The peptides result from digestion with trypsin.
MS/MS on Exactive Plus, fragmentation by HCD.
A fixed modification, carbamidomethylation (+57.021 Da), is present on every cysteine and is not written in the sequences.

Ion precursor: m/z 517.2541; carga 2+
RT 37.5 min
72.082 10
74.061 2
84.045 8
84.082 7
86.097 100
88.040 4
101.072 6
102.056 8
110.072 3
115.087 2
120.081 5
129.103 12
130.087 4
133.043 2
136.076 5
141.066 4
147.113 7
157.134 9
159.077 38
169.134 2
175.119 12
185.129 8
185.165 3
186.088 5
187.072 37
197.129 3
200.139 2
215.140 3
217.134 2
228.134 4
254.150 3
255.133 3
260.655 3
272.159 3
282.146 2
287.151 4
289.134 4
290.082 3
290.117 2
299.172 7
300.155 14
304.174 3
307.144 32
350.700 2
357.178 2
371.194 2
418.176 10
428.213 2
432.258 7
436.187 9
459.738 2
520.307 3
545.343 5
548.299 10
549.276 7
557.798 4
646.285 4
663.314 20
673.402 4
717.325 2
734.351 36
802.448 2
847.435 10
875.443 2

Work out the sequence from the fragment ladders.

Precursor m/z 517.2541 at 2+ works out to 1032.494 Da neutral mass.

y ladder (C-terminus first), start = water + proton (19.018):
y1 147.113: +128.095 = K
y2 307.144: +160.031 = C(+57.02)
y3 436.187: +129.043 = E
y4 549.276: +113.089 = L/I
y5 663.314: +114.038 = N
y6 734.351: +71.037 = A
y7 847.435: +113.084 = L/I
Last y ion to MH+: 186.07 = possibly W, or A + D, or E + G (order not shown)

b ions read from the N-terminal end; the starting point is a proton (1.007):
b? 187.072: +186.065 = possibly W, or A + D, or E + G (order not shown)
b? 300.155: +113.083 = L/I
b? 371.194: +71.039 = A

So far the sequence reads <186.065>LANLECK, with masses in place of the unread parts. L is written for L/I.

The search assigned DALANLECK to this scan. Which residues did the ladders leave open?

Gap 186.065 -> DA (186.064)
Its calculated mass is 1032.491 Da, and the precursor gives 1032.494.

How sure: very strong, 99%
Peak assignments:
  84.045 E-H2O immonium
  84.082 K-NH3 immonium
  86.097 L/I immonium
  88.040 a1
  102.056 E immonium
  129.103 y1-H2O
  130.087 y1-NH3
  133.043 C(cam) immonium
  147.113 y1
  157.134 int(AL-CO)
  159.077 a2
  185.129 int(AL)
  186.088 int(AN)
  187.072 b2
  200.139 int(NL-CO)
  228.134 int(NL)
  272.159 a3
  282.146 b3-H2O
  289.134 y2-H2O
  290.082 int(EC)
  290.117 y2-NH3
  299.172 int(LAN)
  300.155 b3
  307.144 y2
  357.178 int(NLE)
  371.194 b4
  418.176 y3-H2O
  428.213 int(ANLE)
  436.187 y3
  459.738 y8++
  549.276 y4
  646.285 y5-NH3
  663.314 y5
  717.325 y6-NH3
  734.351 y6
  847.435 y7